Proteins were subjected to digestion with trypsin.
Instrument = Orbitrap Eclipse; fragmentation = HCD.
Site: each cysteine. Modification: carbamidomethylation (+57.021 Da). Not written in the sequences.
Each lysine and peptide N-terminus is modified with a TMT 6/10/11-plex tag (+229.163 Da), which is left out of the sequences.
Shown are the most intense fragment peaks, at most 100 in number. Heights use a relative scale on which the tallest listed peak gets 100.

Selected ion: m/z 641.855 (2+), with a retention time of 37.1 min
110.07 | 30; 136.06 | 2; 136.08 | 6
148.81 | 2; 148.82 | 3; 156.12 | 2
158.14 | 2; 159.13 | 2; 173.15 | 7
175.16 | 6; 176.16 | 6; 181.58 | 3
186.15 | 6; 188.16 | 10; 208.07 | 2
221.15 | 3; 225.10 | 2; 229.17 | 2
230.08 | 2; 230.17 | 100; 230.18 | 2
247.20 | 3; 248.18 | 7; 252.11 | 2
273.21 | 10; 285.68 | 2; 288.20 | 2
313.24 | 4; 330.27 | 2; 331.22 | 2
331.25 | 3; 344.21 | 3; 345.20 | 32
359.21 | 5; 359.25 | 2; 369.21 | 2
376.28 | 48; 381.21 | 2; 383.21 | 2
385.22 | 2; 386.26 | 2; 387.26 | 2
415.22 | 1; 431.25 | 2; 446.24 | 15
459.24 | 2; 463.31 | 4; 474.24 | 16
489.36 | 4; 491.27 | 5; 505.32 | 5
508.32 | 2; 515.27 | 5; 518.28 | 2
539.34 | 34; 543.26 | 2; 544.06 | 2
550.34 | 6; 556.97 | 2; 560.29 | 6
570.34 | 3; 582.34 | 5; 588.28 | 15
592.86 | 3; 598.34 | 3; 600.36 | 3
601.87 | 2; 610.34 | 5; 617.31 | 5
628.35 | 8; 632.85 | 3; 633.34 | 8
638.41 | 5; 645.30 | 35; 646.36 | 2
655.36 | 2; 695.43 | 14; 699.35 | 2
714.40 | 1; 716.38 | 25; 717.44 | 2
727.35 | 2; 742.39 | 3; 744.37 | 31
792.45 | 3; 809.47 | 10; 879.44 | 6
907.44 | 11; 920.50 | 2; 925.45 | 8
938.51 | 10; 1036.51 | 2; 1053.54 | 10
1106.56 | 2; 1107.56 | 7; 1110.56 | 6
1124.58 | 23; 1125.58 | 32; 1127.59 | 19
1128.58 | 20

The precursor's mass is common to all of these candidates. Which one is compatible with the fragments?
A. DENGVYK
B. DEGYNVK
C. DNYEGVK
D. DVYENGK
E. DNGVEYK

A
Matches among the b and y ions: 12 for A, 6 for B, 5 for C, 4 for D and 7 for E.

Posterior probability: 99%
Explained peaks: Y immonium = 136.08; whole tag = 230.17; b1 = 345.20; y1-NH3 = 359.25; y1 = 376.28; a2 = 446.24; b2 = 474.24; y2 = 539.34; a3 = 560.29; b3 = 588.28; a4 = 617.31; parent-H2O^2+ = 632.85; parent-NH3^2+ = 633.34; y3 = 638.41; b4 = 645.30; y4 = 695.43; a5 = 716.38; b5-NH3 = 727.35; b5 = 744.37; y5-NH3 = 792.45; y5 = 809.47; a6 = 879.44; b6 = 907.44; y6-H2O = 920.50; y6 = 938.51